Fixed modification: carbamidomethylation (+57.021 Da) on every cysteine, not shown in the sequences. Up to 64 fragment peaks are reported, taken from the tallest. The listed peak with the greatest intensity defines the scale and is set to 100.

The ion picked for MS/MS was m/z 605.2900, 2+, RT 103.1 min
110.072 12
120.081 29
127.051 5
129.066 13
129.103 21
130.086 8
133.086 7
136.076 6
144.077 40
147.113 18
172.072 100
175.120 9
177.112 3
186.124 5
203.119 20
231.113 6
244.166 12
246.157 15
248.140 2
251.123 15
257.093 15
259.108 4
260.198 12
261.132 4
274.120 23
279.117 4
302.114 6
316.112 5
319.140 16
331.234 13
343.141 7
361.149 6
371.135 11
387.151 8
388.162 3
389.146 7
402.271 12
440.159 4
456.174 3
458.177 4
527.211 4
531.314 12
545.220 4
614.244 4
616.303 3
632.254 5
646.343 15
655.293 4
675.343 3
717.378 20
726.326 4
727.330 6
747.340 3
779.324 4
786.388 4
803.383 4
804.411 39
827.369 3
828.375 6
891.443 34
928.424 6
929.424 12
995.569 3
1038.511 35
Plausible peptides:
#1 (carb)-QFSSADEAALK (confident, 99%)
Chemical formula: C51H80N14O20 | Mass error: -1.6 ppm | Intensity explained: 61% | Cleavages seen: 10 of 10 | Taxon: Homo sapiens
Peak identities: y1 +K at 147.113; y2 +L at 260.198; y3 +A at 331.234; y4 +A at 402.271; y5 +E at 531.314; y6 +D at 646.343; y7 +A at 717.378; y8 +S at 804.411; y9 +S at 891.443; y10 +F at 1038.511; b1 +(carb)-Q at 172.072; b2 +F at 319.140; y1-18 at 129.103; y1-17 at 130.086; b2-17 at 302.114; b3-18 at 388.162; b3-17 at 389.146; a1 at 144.077; internal-ADE at 316.112; internal-ADEA at 387.151; F immonium at 120.081

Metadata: Material from Homo sapiens was analysed. Conditions of this sample: strain: HEK293T; material: cells; method: Q Exactive, data-dependent MS/MS. Protease used: trypsin. MS/MS fragmentation: HCD.